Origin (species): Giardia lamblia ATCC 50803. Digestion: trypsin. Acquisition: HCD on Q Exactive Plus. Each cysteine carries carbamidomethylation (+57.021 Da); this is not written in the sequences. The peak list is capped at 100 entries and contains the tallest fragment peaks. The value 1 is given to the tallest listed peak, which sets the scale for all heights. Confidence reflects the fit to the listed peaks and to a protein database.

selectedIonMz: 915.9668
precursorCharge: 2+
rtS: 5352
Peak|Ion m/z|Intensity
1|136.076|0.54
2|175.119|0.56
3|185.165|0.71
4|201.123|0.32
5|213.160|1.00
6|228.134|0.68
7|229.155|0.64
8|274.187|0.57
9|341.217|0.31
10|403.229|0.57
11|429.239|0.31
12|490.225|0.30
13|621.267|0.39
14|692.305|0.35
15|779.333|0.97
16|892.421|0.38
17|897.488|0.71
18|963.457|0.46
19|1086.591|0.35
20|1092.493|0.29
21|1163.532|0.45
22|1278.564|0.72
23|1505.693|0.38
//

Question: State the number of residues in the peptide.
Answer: Residue count: 17.

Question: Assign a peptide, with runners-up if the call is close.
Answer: LVINLDAEAISAMDNNK
Match confidence: confident, 99%

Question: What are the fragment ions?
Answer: a2 at 185.165 | int IS at 201.123 | b2 at 213.160 | int IN at 228.134 | int INL at 341.217 | y4 at 490.225 | y5 at 621.267 | y6 at 692.305 | y7 at 779.333 | y8 at 892.421 | y9 at 963.457 | y10 at 1092.493 | y11 at 1163.532 | y12 at 1278.564 | y14 at 1505.693